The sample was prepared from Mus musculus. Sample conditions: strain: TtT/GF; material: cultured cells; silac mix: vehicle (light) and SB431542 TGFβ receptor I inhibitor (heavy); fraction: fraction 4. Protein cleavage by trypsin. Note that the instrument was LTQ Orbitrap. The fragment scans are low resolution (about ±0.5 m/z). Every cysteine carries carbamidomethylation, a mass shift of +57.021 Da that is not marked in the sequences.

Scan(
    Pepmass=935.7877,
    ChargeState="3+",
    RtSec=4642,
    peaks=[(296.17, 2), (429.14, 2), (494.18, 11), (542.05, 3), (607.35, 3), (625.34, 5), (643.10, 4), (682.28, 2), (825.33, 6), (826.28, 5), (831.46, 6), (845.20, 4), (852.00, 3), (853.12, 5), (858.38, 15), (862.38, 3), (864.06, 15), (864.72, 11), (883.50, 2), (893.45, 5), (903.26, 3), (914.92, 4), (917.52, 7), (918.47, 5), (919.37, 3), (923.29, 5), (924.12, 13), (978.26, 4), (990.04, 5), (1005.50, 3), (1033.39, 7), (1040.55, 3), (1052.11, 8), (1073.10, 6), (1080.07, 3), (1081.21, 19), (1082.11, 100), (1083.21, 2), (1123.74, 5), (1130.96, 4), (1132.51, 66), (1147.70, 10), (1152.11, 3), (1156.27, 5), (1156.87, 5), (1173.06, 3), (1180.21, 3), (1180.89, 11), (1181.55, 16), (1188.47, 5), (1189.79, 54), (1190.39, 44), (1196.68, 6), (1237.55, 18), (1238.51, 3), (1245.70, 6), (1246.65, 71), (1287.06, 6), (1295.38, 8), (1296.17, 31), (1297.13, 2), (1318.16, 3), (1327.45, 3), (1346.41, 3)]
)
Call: LTVIDTPGFGDHINNENCWQPIMK(+6.02) 0.99
PTMs: a heavy SILAC label on K24
Elemental formula: C117[13C]6H187N33O38S2
Calculated monoisotopic mass: 2804.3357 Da
Error: +2.0 ppm
Intensity explained: 57%
Bond coverage: 8 of 23
Source protein: Septin-9 (Septin9, Q80UG5)
Residues: 356-379
Matched peaks: y4 = 494.18, y17(2+) = 1033.39, y18(2+) = 1082.11, y19(2+) = 1132.51, y20(2+) = 1189.79, y21(2+) = 1246.65, y22(2+) = 1296.17, y22(3+) = 864.72, b16(2+) = 862.38, y20-18(2+) = 1180.89, y21-18(2+) = 1237.55, b3-18 = 296.17, b6-18 = 625.34, b20-18(2+) = 1147.70